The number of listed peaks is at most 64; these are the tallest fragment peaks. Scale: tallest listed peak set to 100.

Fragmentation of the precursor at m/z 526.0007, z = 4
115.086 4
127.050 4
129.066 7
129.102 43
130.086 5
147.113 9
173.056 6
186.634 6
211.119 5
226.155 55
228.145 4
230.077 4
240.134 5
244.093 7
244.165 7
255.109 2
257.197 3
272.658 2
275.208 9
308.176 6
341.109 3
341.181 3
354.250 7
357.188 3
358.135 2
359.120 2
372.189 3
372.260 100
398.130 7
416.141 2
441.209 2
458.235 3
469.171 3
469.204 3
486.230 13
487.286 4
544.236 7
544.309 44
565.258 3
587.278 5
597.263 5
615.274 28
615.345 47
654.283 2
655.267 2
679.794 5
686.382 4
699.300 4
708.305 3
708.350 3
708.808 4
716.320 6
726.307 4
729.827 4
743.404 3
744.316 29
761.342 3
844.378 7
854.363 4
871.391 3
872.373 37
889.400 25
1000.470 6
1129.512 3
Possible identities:
1. AREEEEQKEGGDGAAGDPKK (0.99)
PTMs: none | Share of listed intensity explained: 87% | Cleavages seen: 16 of 19 | Species: Homo sapiens | Observed mass: 2099.974 Da
Peaks accounted for:
129.066 → GA internal
129.102 → y1-H2O
130.086 → y1-NH3
147.113 → y1
173.056 → GD internal
186.634 → y3^2
211.119 → b2-NH3
226.155 → PK internal
228.145 → b2
230.077 → GGD internal
244.093 → EGG internal
257.197 → y2-H2O
272.658 → y5^2
275.208 → y2
308.176 → y6^2
341.181 → DPK internal
354.250 → y3-H2O
357.188 → b3
359.120 → EGGD internal
372.189 → KEGG internal
372.260 → y3
458.235 → a4
469.204 → b4-NH3
486.230 → b4
487.286 → y4
544.236 → REEE internal
544.309 → y5
565.258 → b9^2
587.278 → a5
597.263 → b5-H2O
615.274 → b5
615.345 → y6
679.794 → b12^2
686.382 → y7
699.300 → b13-H2O^2
708.305 → b13^2
708.808 → b13^2 iso1
716.320 → a6
726.307 → b6-H2O
743.404 → y8
744.316 → b6
844.378 → a7
854.363 → b7-H2O
872.373 → b7
1000.470 → b8
1129.512 → b9

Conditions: The sample originates from Homo sapiens. Sample conditions: clinical group: histologically normal; time: adult; material: rectum; extract: basic reversed-phase peptide fractionation; method: basic reversed-phase fractionation, LTQ Orbitrap Elite; fraction: 07. Digestion: trypsin. Fragmentation used: HCD.